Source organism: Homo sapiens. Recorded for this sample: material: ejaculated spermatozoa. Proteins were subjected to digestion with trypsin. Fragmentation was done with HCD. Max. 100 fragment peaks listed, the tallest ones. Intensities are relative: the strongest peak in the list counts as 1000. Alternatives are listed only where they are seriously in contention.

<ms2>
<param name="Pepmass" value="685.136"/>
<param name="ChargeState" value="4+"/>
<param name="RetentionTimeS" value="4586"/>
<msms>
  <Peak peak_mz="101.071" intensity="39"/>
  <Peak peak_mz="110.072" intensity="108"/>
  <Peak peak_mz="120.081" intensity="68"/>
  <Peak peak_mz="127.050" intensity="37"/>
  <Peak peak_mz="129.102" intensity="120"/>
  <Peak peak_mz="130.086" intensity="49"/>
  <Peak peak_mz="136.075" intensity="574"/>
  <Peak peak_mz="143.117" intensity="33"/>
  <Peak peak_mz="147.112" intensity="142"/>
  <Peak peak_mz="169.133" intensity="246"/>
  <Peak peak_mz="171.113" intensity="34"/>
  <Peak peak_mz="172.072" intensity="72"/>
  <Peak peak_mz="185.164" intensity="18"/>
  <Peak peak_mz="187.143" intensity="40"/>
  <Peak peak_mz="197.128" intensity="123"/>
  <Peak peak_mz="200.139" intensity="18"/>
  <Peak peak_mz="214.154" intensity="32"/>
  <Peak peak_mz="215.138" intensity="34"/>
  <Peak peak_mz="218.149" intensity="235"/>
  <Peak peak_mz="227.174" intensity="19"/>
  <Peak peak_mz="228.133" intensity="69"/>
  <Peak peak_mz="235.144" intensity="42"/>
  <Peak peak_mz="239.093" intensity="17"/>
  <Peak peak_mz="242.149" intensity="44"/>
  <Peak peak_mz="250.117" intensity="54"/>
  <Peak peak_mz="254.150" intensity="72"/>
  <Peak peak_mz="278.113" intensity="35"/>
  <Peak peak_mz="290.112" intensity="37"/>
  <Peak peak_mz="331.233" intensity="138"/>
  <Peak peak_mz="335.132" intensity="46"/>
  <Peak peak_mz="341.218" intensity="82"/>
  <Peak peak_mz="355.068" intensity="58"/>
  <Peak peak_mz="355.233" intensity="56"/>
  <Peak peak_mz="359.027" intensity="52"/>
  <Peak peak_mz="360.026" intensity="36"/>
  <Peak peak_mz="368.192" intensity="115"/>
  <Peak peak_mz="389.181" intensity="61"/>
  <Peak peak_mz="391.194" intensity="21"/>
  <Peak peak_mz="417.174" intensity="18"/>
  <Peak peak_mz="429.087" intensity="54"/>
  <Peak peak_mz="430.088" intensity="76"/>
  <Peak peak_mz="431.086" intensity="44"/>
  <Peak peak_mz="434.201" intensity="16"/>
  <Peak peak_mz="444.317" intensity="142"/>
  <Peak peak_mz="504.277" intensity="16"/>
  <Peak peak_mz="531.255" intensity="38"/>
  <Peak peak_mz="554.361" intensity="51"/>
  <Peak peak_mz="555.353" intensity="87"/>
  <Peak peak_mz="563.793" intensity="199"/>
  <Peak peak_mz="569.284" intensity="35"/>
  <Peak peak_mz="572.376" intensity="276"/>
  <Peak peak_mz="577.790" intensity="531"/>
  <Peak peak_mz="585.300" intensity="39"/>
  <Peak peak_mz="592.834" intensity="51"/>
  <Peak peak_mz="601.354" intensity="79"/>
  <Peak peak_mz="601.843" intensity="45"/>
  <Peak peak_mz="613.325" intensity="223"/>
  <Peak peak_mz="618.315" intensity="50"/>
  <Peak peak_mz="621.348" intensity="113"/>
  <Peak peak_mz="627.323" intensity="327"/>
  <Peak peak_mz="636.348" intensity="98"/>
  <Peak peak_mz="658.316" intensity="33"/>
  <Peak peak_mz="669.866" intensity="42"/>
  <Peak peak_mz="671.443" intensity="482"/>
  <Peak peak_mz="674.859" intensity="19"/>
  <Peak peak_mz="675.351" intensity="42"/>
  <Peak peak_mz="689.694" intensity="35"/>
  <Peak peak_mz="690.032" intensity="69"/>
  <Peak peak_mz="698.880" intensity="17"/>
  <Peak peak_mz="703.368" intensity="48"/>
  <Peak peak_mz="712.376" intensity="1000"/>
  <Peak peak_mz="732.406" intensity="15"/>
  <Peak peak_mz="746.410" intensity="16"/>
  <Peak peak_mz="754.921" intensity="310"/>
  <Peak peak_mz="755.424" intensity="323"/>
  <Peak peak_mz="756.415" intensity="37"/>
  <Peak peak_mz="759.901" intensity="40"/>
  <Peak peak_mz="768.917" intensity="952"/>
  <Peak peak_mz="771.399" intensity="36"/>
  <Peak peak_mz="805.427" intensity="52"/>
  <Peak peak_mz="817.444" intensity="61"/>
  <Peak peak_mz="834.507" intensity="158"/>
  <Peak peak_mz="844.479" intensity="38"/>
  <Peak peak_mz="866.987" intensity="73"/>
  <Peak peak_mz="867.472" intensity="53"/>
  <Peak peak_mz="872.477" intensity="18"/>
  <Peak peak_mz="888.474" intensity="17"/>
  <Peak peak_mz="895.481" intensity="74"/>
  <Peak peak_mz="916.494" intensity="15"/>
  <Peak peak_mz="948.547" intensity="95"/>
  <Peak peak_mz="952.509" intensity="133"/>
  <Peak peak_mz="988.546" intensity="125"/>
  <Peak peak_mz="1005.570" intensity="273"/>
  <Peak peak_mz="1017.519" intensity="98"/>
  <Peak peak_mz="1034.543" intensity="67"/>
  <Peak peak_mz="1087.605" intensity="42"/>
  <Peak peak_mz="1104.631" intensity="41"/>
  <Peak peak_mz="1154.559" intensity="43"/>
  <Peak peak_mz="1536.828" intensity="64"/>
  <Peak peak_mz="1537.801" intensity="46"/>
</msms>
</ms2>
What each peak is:
147.112 → y1
218.149 → y2
331.233 → y3
444.317 → y4
572.376 → y5
671.443 → y6
834.507 → y7
948.547 → y8
1005.570 → y9
1104.631 → y10
601.354 → y11++
621.348 → b5
805.427 → b7
1017.519 → b9
577.790 → b10++
627.323 → b11++
712.376 → b13++
1536.828 → b14
768.917 → b14++
817.444 → b15++
895.481 → b17++
952.509 → b18++
689.694 → b19+++
129.102 → y1-H2O
130.086 → y1-NH3
200.139 → y2-H2O
555.353 → y5-NH3
988.546 → y9-NH3
1087.605 → y10-NH3
592.834 → y11-NH3++
618.315 → b11-H2O++
674.859 → b12-H2O++
675.351 → b12-NH3++
703.368 → b13-H2O++
143.117 → internal GL-CO
169.133 → internal PV-CO
171.113 → internal GL
172.072 → internal GN
197.128 → internal PV
214.154 → internal QL-CO
227.174 → internal LL
228.133 → internal VQ
242.149 → internal QL
250.117 → internal NY-CO
254.150 → internal PVG
278.113 → internal NY
335.132 → internal GNY
341.218 → internal VQL
355.233 → internal QLL
368.192 → internal PVGN
391.194 → internal YVQ
434.201 → internal VGNY
504.277 → internal YVQL
531.255 → internal PVGNY
101.071 → imm(Q)
110.072 → imm(H)
120.081 → imm(F)
136.075 → imm(Y)
690.032 → b19+++ 13C
Best candidate: FRFGLPSPDHVLGLPVGNYVQLLAK (99%)
Theoretical neutral mass: 2736.5115 Da; Explained intensity: 76%; Bonds covered: 17 of 24; Source protein: NADH-cytochrome b5 reductase 2 (CYB5R2, Q6BCY4); Organism: Homo sapiens; Neutral mass: 2736.515 Da